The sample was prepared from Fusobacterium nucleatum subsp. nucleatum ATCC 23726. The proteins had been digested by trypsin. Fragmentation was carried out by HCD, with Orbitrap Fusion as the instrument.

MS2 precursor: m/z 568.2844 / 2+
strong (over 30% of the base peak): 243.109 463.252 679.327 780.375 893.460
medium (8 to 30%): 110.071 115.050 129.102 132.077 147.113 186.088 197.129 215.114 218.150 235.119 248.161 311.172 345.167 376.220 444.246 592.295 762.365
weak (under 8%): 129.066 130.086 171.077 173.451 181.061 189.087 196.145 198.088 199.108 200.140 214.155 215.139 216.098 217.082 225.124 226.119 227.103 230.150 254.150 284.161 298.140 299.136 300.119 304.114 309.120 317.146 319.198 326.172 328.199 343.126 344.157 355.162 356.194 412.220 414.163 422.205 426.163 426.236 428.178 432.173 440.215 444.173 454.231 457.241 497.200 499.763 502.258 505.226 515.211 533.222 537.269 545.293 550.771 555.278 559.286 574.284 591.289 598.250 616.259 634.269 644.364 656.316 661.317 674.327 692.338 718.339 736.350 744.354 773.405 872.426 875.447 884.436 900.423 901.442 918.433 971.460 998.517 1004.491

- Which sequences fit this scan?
  GGQITSESGATK (confidence 0.99)

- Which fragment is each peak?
  115.050 (b2) | 129.066 (internal GA) | 129.102 (y1-H2O) | 130.086 (y1-NH3) | 147.113 (y1) | 171.077 (internal TS-H2O) | 186.088 (internal GQ) | 189.087 (internal TS) | 197.129 (internal IT-H2O) | 198.088 (internal SGA-H2O) | 215.114 (a3) | 215.139 (internal IT) | 216.098 (internal SGA) | 217.082 (internal SE) | 230.150 (y2-H2O) | 243.109 (b3) | 248.161 (y2) | 304.114 (internal SES) | 317.146 (internal SGAT) | 319.198 (y3) | 328.199 (a4) | 356.194 (b4) | 376.220 (y4) | 440.215 (b5-NH3) | 457.241 (b5) | 463.252 (y5) | 502.258 (y10-H2O++) | 574.284 (y6-H2O) | 592.295 (y6) | 661.317 (y7-H2O) | 679.327 (y7) | 762.365 (y8-H2O) | 780.375 (y8) | 875.447 (y9-H2O) | 893.460 (y9) | 1004.491 (y10-NH3)

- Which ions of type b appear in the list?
  b2, b3, b4 and b5.